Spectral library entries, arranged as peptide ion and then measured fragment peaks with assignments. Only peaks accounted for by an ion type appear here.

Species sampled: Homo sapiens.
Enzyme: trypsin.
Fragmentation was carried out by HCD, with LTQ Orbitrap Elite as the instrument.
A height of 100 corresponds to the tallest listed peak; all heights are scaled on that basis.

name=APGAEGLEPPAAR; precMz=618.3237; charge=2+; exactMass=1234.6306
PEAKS
141.102   23 = a2
155.083   8 = internal-PG
169.098   14 = b2
175.120   13 = y1
226.120   32 = b3
269.160   15 = a4
297.156   15 = b4
355.162   19 = internal-PGAE
398.207   5 = a5
412.184   4 = internal-PGAEG
414.250   5 = y4
426.200   18 = b5
494.275   6 = y5-NH3
511.300   100 = y5
525.270   9 = y11-H2O^2
568.313   9 = a7
573.801   6 = y12-H2O^2
582.805   68 = y12^2
596.310   6 = b7
609.321   11 = p-H2O^2
640.341   33 = y6
725.346   15 = b8
753.424   15 = y7
810.449   72 = y8
921.487   5 = y9-H2O
939.491   44 = y9
993.494   9 = y10-NH3
1067.552   51 = y11
Probability: 99%